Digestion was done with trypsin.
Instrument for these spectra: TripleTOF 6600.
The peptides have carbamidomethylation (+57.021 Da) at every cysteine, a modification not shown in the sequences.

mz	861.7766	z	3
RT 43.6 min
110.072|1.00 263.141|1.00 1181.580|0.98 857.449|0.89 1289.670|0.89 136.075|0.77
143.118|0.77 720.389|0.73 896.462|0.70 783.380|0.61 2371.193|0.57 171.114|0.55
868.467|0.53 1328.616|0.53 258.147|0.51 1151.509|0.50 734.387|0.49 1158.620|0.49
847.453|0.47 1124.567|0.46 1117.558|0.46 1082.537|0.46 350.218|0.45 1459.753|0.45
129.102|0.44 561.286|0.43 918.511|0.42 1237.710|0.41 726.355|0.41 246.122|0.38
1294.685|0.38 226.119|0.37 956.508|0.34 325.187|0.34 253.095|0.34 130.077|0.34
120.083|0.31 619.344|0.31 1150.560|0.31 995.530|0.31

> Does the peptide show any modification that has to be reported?
None to report.

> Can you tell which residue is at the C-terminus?
The residue is lysine (K).

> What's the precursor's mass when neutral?
2582.308 Da = 3 × (m/z − 1.00728).

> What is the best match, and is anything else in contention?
{"VIHDNFGIVEGLMTTVHATTATQK": "very high"}

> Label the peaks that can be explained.
110.07	Imm-H
1181.58	b11
857.45	y8
1289.67	y12
143.12	int GI-CO
720.39	y7
896.46	b8
783.38	b7
2371.19	y22
171.11	int GI
868.47	a8
258.15	y2-NH3
1158.62	y11
1124.57	b10
1117.56	y21 2+
350.22	b3
1459.75	y14
129.10	y1-H2O
561.29	b5-H2O
726.36	b6
1294.69	b12
956.51	y9
253.10	int HD
120.08	Imm-F
995.53	b9